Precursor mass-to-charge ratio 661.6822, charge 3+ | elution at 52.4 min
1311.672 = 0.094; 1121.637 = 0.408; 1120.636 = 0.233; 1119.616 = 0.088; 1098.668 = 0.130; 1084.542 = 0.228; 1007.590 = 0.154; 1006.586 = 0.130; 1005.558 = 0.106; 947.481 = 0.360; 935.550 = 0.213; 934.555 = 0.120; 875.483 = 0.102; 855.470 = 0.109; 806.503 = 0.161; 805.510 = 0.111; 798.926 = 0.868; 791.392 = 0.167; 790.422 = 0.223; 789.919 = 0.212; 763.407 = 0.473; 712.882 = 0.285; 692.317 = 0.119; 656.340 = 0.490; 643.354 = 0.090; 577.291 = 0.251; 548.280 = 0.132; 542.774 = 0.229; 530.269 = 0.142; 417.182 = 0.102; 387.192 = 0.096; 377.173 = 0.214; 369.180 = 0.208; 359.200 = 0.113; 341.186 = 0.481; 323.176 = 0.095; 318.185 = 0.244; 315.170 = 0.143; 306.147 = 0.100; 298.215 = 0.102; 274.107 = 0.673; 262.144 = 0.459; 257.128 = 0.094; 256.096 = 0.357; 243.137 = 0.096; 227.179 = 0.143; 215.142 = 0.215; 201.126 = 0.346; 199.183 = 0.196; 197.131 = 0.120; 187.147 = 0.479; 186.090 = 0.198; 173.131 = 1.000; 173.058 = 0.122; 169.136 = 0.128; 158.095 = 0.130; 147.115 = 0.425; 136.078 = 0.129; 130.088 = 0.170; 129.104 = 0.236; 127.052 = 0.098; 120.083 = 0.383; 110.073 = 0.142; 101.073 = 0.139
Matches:
1. GDTIATIGGLHGVVDSIDDK (very high)
Modified residues: none
Elemental formula: C84H139N23O32
Calculated mass: 1981.9956 Da
Bonds covered: 14 of 19
Protein's organism: Brochothrix thermosphacta
Observed mass: 1982.025 Da
Residues the ladder does not order: G1-D2, G8-L10, G12-V13, S16-I17
Matched peaks:
110.073 → imm(H)
129.104 → y1-H2O
130.088 → y1-NH3
147.115 → y1
173.058 → b2
173.131 → internal-SI-CO
187.147 → internal-TI-CO
197.131 → internal-TI-H2O
201.126 → internal-SI
215.142 → internal-TI
256.096 → b3-H2O
262.144 → y2
274.107 → b3
359.200 → a4
369.180 → b4-H2O
377.173 → y3
387.192 → b4
542.774 → y10^2
577.291 → y5
656.340 → y13^2
692.317 → y6
712.882 → y14^2
763.407 → y15^2
789.919 → y16-H2O^2
790.422 → y16-H2O^2 iso1
791.392 → y7
798.926 → y16^2
855.470 → y17^2
947.481 → y9
1084.542 → y10
1311.672 → y13

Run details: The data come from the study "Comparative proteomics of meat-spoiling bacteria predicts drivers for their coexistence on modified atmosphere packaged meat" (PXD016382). Recorded for this sample: material: bacterial cells; medium: meat simulation medium; time: exponential growth phase. The peptides come from proteins digested with trypsin. Acquired on Q Exactive HF-X with HCD.